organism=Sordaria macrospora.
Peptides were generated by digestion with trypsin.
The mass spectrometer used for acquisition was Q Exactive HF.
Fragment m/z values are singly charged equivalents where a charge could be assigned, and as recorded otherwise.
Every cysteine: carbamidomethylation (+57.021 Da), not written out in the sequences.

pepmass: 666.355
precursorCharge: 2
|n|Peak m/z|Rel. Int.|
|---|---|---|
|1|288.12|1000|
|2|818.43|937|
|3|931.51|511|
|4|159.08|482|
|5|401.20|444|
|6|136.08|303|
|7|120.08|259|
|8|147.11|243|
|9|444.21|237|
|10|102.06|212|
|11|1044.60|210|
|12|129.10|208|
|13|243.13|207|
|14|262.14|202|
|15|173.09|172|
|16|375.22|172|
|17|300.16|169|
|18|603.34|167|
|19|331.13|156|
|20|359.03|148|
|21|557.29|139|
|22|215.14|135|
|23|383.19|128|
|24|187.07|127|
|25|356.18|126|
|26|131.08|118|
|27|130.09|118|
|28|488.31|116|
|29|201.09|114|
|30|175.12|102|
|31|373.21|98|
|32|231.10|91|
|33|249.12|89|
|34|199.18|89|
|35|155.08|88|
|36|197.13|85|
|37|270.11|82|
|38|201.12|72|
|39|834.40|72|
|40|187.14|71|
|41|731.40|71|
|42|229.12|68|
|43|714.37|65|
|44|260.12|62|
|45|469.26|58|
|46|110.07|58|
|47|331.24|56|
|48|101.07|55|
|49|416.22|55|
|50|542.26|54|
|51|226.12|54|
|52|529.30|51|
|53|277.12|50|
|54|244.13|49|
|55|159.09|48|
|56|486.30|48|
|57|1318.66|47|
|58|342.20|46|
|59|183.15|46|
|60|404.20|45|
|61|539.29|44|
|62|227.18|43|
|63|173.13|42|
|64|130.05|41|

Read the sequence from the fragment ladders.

A precursor at m/z 666.355 with charge 2+ means a neutral mass of 1330.695 Da.

y ions: C-terminus first, starting mass water plus a proton (19.018):
y1 147.11: +128.09 = K
y2 262.14: +115.03 = D
y3 375.22: +113.08 = L/I
y4 488.31: +113.09 = L/I
y5 603.34: +115.03 = D
y6 731.40: +128.06 = Q
y7 818.43: +87.03 = S
y8 931.51: +113.08 = L/I
y9 1044.60: +113.09 = L/I
Beyond the last y ion, up to the whole peptide (MH+): 287.10 = a gap that this step does not resolve

b series from the N-terminal end, starting value H+ (1.007):
b2 159.08: +158.07 = a gap, perhaps A + S, or G + T
b3 288.12: +129.04 = E
b4 401.20: +113.08 = L/I

From these steps alone: <158.07>ELLSQDLLDK. L stands for leucine or isoleucine, which have the same mass.

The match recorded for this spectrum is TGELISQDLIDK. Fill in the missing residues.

158.07: TG, 158.069 by calculation
Its calculated mass is 1330.698 Da, and the precursor gives 1330.695.

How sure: 0.99
Labelled peaks: 147.11 y1 | 262.14 y2 | 375.22 y3 | 488.31 y4 | 603.34 y5 | 731.40 y6 | 818.43 y7 | 931.51 y8 | 1044.60 y9 | 159.08 b2 | 288.12 b3 | 401.20 b4 | 129.10 y1-H2O | 130.09 y1-NH3 | 244.13 y2-H2O | 714.37 y6-NH3 | 270.11 b3-H2O | 383.19 b4-H2O | 131.08 a2 | 260.12 a3 | 373.21 a4 | 173.13 internal-IS-CO | 187.07 internal-GE | 199.18 internal-LI-CO | 201.12 internal-IS | 215.14 internal-EL-CO | 227.18 internal-LI | 229.12 internal-DL | 243.13 internal-EL | 300.16 internal-GEL | 331.13 internal-SQD | 342.20 internal-DLI | 444.21 internal-ISQD | 101.07 immonium Q | 102.06 immonium E